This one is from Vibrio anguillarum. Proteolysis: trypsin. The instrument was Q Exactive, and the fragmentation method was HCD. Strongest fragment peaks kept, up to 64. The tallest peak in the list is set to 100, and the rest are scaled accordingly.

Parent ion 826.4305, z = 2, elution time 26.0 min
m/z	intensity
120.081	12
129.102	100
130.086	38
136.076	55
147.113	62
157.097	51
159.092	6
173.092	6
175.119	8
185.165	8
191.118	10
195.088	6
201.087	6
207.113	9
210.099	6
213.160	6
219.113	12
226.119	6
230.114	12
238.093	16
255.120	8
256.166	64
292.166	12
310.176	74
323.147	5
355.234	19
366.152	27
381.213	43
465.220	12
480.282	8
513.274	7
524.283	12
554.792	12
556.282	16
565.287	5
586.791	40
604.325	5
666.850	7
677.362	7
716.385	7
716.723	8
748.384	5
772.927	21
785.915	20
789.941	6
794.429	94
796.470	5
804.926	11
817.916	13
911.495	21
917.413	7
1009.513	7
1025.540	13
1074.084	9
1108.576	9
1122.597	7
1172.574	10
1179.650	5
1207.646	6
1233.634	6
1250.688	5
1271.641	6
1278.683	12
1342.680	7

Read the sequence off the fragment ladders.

In neutral form, the 2+ precursor at m/z 826.4305 has a mass of 1650.846 Da.

Take water plus a proton (19.018) as the start and read the y series from the C-terminus:
y1 147.113: +128.095 = K
y2 310.176: +163.063 = Y
y3 381.213: +71.037 = A
y4 480.282: +99.069 = V
From: last y ion; to: whole peptide (MH+); difference: 1171.57 = a gap that this step does not resolve

b ladder, starting at 1.007 for a proton, read from the N-terminus:
b 157.097: +156.090 = a gap, perhaps R, or G + V
b 256.166: +99.069 = V
b 355.234: +99.068 = V
b 796.470: +441.236 = a gap that this step does not resolve
b 911.495: +115.025 = D
b 1025.540: +114.045 = N
b 1172.574: +147.034 = M(+15.99)
b 1271.641: +99.067 = V
b 1342.680: +71.039 = A
What remains between the final b ion and the whole peptide (MH+, less water)? 291.16 = a gap, perhaps K + Y

From these steps alone: <156.090>VV<441.236>DNM(+15.99)VAYK.

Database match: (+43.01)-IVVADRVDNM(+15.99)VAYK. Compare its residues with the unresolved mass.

The gap of 156.090 is (+43.01)-I, calculated 156.090.
The gap of 441.236 is ADRV, calculated 441.234.
The whole peptide comes to 1650.840 Da, against 1650.846 measured.

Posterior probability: 90%
Assignments: 147.113 y1, 310.176 y2, 381.213 y3, 480.282 y4, 556.282 y9^2, 748.384 y13^2, 157.097 b1, 256.166 b2, 355.234 b3, 796.470 b7, 911.495 b8, 1025.540 b9, 513.274 b9^2, 1172.574 b10, 586.791 b10^2, 1271.641 b11, 1342.680 b12, 130.086 y1-NH3, 292.166 y2-H2O, 677.362 y6-CH4SO, 524.283 y9-CH4SO^2, 716.385 y13-CH4SO^2, 1108.576 b10-CH4SO, 1207.646 b11-CH4SO, 1278.683 b12-CH4SO, 129.102 a1, 794.429 parent-CH4SO^2, 817.916 parent-NH3^2, 136.076 immonium Y